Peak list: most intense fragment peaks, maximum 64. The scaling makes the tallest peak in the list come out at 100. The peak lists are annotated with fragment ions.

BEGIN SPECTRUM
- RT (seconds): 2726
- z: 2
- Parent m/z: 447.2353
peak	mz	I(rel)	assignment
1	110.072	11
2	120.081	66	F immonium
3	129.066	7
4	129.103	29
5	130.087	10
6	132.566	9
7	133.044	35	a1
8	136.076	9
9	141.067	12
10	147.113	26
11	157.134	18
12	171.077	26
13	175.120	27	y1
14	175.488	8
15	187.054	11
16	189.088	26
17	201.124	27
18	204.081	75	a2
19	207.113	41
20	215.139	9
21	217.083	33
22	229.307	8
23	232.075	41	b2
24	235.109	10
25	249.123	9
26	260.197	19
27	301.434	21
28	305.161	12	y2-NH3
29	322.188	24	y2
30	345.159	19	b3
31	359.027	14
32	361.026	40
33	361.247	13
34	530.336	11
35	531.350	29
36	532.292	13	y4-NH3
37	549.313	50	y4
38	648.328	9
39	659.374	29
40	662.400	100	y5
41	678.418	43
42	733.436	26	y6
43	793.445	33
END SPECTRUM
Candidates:
- C(+57.02)ALNIFR (high)
Precursor mass error: -3.2 ppm
Explained intensity: 45%
Bond coverage: 5 of 6
Organism: Danio rerio
Measured neutral mass: 892.456 Da

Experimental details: The sample material stems from Danio rerio. The sample: material: gastrointestinal tract. Peptides were generated by digestion with trypsin. Acquisition: HCD on Q Exactive HF.